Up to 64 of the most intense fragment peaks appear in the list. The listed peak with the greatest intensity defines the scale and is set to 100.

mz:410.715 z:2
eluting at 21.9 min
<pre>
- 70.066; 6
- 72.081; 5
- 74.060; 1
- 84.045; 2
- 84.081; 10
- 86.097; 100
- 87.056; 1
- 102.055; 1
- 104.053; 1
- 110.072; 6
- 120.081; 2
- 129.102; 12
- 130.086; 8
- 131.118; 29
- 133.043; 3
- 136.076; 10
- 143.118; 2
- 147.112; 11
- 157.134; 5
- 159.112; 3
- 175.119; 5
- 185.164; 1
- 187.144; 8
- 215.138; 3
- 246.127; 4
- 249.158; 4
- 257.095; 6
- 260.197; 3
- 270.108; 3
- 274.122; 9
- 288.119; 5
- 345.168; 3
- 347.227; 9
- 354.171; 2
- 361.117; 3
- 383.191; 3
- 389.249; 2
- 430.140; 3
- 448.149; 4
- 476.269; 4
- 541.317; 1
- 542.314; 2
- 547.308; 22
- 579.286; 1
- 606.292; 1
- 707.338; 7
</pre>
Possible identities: {"LC[Carbamidomethyl]AESIK": 0.99}
Modified residues: carbamidomethylation on C2
Chemical formula: C34H61N9O12S
Monoisotopic mass: 819.4160 Da
Share of listed intensity explained: 67%
Bonds covered: 6 of 6
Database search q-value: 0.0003
Protein: Bleomycin hydrolase (100117484, A0A7M7H9Q7)
Organism: Nasonia vitripennis
Residues the ladder does not order: none
Annotated peaks:
<pre>
- 70.066; 6 = ?
- 72.081; 5 = ?
- 74.060; 1 = ?
- 84.045; 2 = immonium E-H2O
- 84.081; 10 = immonium K-NH3
- 86.097; 100 = immonium L/I
- 87.056; 1 = ?
- 102.055; 1 = immonium E
- 104.053; 1 = ?
- 110.072; 6 = ?
- 120.081; 2 = ?
- 129.102; 12 = y1-H2O
- 130.086; 8 = y1-NH3
- 131.118; 29 = ?
- 133.043; 3 = immonium C(cam)
- 136.076; 10 = ?
- 143.118; 2 = ?
- 147.112; 11 = y1
- 157.134; 5 = ?
- 159.112; 3 = ?
- 175.119; 5 = ?
- 185.164; 1 = ?
- 187.144; 8 = ?
- 215.138; 3 = ?
- 246.127; 4 = a2
- 249.158; 4 = ?
- 257.095; 6 = ?
- 260.197; 3 = y2
- 270.108; 3 = int AES-H2O
- 274.122; 9 = b2
- 288.119; 5 = int AES
- 345.168; 3 = y6-H2O++
- 347.227; 9 = y3
- 354.171; 2 = y6++
- 361.117; 3 = int C[Carbamidomethyl]AE
- 383.191; 3 = ?
- 389.249; 2 = ?
- 430.140; 3 = ?
- 448.149; 4 = int C[Carbamidomethyl]AES
- 476.269; 4 = y4
- 541.317; 1 = ?
- 542.314; 2 = ?
- 547.308; 22 = y5
- 579.286; 1 = ?
- 606.292; 1 = ?
- 707.338; 7 = y6
</pre>

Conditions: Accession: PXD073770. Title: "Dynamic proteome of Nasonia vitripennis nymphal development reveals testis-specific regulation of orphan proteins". Taxonomy: Nasonia vitripennis. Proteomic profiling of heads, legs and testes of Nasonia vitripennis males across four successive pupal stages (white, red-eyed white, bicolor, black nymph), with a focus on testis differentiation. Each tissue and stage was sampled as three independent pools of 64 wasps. The protease here was trypsin. Data were collected on Q Exactive HF.